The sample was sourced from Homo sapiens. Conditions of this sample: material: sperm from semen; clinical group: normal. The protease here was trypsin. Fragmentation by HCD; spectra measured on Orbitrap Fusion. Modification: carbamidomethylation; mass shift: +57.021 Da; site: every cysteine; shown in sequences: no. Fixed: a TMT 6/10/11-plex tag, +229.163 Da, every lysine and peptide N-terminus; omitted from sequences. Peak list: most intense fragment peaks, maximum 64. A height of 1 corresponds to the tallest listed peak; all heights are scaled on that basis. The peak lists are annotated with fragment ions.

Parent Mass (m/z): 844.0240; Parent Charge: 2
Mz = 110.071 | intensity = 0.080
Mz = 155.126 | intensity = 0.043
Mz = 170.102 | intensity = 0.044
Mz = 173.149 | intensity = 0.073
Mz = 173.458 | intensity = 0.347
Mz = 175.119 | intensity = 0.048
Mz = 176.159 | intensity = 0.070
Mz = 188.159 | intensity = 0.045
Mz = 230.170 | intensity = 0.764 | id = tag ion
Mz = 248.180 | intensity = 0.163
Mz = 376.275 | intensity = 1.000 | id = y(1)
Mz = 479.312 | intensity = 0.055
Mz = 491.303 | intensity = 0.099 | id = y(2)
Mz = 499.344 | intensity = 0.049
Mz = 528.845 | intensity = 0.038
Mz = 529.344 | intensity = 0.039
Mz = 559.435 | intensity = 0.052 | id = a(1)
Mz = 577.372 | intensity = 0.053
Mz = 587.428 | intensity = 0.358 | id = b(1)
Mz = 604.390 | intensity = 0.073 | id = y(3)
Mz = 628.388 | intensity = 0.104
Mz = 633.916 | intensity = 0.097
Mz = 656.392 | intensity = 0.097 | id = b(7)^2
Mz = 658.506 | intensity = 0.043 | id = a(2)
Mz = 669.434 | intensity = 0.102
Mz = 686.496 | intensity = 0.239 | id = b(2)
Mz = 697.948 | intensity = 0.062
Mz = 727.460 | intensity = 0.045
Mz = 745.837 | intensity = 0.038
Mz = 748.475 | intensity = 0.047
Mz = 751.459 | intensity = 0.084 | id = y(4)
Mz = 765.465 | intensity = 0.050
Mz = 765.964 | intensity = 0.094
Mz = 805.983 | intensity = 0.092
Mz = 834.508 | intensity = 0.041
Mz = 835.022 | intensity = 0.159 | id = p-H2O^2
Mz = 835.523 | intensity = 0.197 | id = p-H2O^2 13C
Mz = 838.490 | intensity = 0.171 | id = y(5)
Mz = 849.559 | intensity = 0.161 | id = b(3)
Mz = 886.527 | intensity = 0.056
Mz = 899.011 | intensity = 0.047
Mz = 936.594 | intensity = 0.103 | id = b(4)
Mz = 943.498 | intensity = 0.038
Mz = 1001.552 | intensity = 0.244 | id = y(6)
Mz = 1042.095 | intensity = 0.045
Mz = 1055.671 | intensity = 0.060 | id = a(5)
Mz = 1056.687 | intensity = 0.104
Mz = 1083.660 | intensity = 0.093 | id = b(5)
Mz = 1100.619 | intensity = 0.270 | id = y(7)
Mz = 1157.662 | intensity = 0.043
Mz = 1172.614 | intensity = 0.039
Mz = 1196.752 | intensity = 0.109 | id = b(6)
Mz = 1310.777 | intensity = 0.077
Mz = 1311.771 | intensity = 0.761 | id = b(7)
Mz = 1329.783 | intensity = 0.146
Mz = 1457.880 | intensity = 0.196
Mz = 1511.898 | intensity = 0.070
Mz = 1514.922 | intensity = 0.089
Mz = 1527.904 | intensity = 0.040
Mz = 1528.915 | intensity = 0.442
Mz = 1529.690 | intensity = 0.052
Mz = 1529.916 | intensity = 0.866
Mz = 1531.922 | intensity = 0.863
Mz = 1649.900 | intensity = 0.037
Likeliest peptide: KVYSFLDK - 0.99
Modifications: only the fixed ones | Theoretical neutral mass: 1686.0325 Da | Error: +0.6 ppm | Intensity explained: 50% | Cleavages seen: 7 of 7 | Protein: Nucleoporin NUP188 (NUP188, Q5SRE5) | Protein positions: 463-470 | Protein's organism: Homo sapiens | Observed mass: 1686.033 Da | Stretches of unproven order: none